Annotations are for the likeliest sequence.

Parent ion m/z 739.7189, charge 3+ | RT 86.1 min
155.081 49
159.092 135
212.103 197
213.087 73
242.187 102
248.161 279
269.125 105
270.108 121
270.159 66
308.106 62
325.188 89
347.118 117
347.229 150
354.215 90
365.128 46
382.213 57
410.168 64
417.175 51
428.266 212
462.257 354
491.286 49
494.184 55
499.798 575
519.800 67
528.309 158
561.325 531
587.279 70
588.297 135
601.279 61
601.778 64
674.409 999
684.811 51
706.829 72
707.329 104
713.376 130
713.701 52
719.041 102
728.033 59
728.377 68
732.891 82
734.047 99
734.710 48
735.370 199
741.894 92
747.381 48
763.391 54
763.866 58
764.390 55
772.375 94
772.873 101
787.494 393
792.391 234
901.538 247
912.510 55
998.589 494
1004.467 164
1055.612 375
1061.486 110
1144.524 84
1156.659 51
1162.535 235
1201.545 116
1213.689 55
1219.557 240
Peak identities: 155.081 int GP, 159.092 Imm-W, 212.103 int PN, 213.087 int PD, 242.187 b2, 248.161 y2, 269.125 int GPN, 270.108 int GPD, 308.106 int C(+57.02)F, 325.188 int PNI, 347.118 int WC(+57.02), 347.229 y3, 365.128 int C(+57.02)FG, 417.175 int FGPD, 428.266 b3, 462.257 y4, 491.286 y9-NH3 2+, 494.184 int WC(+57.02)F, 499.798 y9 2+, 519.800 y10-NH3 2+, 528.309 y10 2+, 561.325 y5, 588.297 b4, 601.279 b11-H2O 2+, 601.778 b11-H2O 2+ isotope, 674.409 y6, 706.829 b13-H2O 2+, 707.329 b13-H2O 2+ isotope, 732.891 y15-H2O 2+, 734.047 p-NH3 3+, 735.370 b5, 741.894 y15 2+, 763.866 b14-NH3 2+, 764.390 a6, 772.375 b14 2+, 772.873 b14 2+ isotope, 787.494 y7, 792.391 b6, 901.538 y8, 998.589 y9, 1004.467 b8, 1055.612 y10, 1061.486 b9, 1144.524 b10-H2O, 1156.659 y11, 1162.535 b10, 1201.545 b11-H2O, 1213.689 y12, 1219.557 b11
Candidate peptides: {"KIWC(+57.02)FGPDGTGPNILVDVTK": "high"}
Elemental formula: C101H157N25O29S | Theoretical neutral mass: 2216.1300 Da | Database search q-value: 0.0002 | Organism: Pristionchus pacificus | Residues the ladder does not order: K1-I2, P7-D8, T19-K20

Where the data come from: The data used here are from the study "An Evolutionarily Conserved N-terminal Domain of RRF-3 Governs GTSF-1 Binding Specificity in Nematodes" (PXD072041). The study covers Caenorhabditis briggsae and Pristionchus pacificus. Experimental condition: material: whole animals (gravid adults); genotype: wild type; treatment: IgG control (rabbit IgG); time: adult; extract: immunoprecipitation. enzyme=trypsin. The instrument was Q Exactive Plus, and the fragmentation method was HCD.